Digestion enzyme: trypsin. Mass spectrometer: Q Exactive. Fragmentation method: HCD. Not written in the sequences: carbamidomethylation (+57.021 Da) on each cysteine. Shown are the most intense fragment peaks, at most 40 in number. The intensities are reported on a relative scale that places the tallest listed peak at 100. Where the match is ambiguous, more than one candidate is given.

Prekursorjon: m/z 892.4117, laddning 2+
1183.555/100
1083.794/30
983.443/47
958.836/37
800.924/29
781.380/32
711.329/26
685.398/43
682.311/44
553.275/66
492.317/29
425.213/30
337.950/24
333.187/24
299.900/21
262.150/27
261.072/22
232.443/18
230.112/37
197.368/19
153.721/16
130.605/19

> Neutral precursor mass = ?
Take the m/z, subtract 1.00728, multiply what remains by 2, and you get 1782.809 Da.

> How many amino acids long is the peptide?
It has 16 residues.

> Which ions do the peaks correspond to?
262.150 -> y2 | 425.213 -> y3 | 553.275 -> y5 | 682.311 -> y6 | 781.380 -> y7 | 983.443 -> y9 | 1183.555 -> y11 | 230.112 -> b2 | 711.329 -> y13-H2O++

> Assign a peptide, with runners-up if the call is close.
TQDQQSLSDVEGAYSR (high, 99%)

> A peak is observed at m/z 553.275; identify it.
Ion y5 is the peak at m/z 553.275: the last 5 residues (GAYSR), charge 1+.

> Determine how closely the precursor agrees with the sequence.
Using the theoretical m/z of 892.4083, one obtains an error of +3.8 ppm.

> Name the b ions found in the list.
b2.